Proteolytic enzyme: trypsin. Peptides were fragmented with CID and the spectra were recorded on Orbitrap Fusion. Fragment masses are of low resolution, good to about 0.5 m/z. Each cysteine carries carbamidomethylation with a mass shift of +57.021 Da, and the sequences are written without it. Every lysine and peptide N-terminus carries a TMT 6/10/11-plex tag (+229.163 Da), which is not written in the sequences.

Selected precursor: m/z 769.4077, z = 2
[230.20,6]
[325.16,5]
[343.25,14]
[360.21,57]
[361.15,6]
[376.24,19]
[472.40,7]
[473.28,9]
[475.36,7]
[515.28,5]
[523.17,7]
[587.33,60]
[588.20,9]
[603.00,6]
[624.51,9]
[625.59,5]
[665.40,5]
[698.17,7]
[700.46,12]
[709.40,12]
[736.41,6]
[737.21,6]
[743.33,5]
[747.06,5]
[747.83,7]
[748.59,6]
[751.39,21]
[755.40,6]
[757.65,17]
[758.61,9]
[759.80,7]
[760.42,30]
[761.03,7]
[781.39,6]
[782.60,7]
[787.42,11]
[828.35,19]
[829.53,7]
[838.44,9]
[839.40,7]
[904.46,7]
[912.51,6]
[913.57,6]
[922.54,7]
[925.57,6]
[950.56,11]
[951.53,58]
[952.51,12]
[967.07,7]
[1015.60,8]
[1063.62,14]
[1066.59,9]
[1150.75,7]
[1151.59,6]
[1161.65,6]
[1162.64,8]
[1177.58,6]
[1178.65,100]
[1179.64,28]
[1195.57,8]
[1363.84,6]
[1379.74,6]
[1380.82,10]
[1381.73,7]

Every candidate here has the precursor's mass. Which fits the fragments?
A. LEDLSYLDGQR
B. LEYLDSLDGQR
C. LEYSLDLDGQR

It is A, LEDLSYLDGQR. Matching b and y ions: 17 for A, 12 for B and 11 for C.

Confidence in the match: 99%
Peak assignments: 343.25 (b1) | 360.21 (y3) | 361.15 (y3 iso1) | 376.24 (y6++) | 472.40 (b2) | 475.36 (y4) | 587.33 (b3) | 588.20 (b3 iso1) | 700.46 (b4) | 751.39 (y6) | 760.42 (precursor-H2O++) | 787.42 (b5) | 838.44 (y7) | 922.54 (a6) | 950.56 (b6) | 951.53 (y8) | 952.51 (y8 iso1) | 1063.62 (b7) | 1066.59 (y9) | 1150.75 (a8) | 1161.65 (b8-NH3) | 1177.58 (y10-H2O) | 1178.65 (b8) | 1179.64 (b8 iso1) | 1195.57 (y10) | 1363.84 (b10)